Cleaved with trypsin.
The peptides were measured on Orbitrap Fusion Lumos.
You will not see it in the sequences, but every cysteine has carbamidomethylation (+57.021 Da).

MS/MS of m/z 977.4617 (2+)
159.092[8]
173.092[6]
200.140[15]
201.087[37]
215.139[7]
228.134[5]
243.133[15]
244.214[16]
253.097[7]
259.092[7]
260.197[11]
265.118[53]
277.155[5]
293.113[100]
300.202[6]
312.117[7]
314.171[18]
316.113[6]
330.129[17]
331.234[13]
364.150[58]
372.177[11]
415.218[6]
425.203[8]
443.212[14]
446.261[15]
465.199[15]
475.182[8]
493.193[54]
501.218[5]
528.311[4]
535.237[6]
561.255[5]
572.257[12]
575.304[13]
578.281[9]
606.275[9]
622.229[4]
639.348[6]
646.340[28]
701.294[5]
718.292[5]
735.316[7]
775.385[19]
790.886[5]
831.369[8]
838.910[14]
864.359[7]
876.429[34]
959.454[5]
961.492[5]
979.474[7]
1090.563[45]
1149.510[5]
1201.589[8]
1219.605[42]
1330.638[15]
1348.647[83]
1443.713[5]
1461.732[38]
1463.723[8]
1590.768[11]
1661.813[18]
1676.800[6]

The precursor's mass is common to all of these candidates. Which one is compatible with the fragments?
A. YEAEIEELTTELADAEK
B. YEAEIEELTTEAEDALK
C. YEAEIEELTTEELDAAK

Which one? B, YEAEIEELTTEAEDALK. b and y ions matched in the spectrum: 15 for A, 19 for B and 15 for C.

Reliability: very high
Peaks accounted for:
b2	293.11
y12	1348.65
b3	364.15
b4	493.19
a2	265.12
y10	1090.56
y11	1219.61
y13	1461.73
internal-EA	201.09
y8	876.43
y6	646.34
y7	775.39
internal-AEI	314.17
y15	1661.81
internal-EAE	330.13
y4	446.26
internal-EI	243.13
y12-18	1330.64
a4	465.20
internal-EAEI	443.21
y3	331.23
y5	575.30
y14	1590.77
internal-EIE	372.18
y2	260.20
a5	578.28
b5	606.28
b4-18	475.18
y11-18	1201.59
internal-EE	259.09
b7	864.36
internal-LT	215.14
internal-EAE-18	312.12
b6	735.32
internal-EA-28	173.09
internal-AED	316.11
y13-18	1443.71
internal-EIEE	501.22